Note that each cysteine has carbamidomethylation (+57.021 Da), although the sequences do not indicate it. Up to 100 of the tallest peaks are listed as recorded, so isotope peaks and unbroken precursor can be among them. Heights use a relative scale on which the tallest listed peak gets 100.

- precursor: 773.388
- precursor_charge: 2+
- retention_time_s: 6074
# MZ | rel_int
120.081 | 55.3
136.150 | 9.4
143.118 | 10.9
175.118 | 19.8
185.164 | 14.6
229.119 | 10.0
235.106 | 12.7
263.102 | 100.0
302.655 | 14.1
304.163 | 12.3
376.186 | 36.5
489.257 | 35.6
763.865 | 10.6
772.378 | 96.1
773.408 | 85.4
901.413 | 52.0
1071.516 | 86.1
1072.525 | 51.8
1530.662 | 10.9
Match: FDLVGIEPADQWR (prob. 99%)
Theoretical neutral mass: 1544.7623 Da; Explained intensity: 63%; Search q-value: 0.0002; Residues the ladder does not order: F1-D2, G5-I6, E7-D10, Q11-W12
Annotated peaks:
120.081	imm F
175.118	y1
229.119	int. DL
235.106	a2
263.102	b2
376.186	b3
489.257	y3
901.413	y7
1071.516	y9
1072.525	y9 M+1

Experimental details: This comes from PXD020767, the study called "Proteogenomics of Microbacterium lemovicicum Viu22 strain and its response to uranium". Origin (species): Microbacterium sp. LEw-1055. Shotgun proteomics of the bacterium Microbacterium lemovicicum Viu22 exposed to 10 µM uranyl nitrate versus an untreated control, sampled at 30 min, 4 h and 24 h. Proteins were identified against a database derived from the strain's complete genome. Proteins separated by SDS-PAGE, bands sliced and digested with trypsin; peptides analysed by nanoLC-MS/MS on a Q Exactive HF with a 180-min gradient. Conditions of this sample: strain: Viu22. The peptides come from proteins digested with trypsin. Acquisition instrument: Q Exactive HF.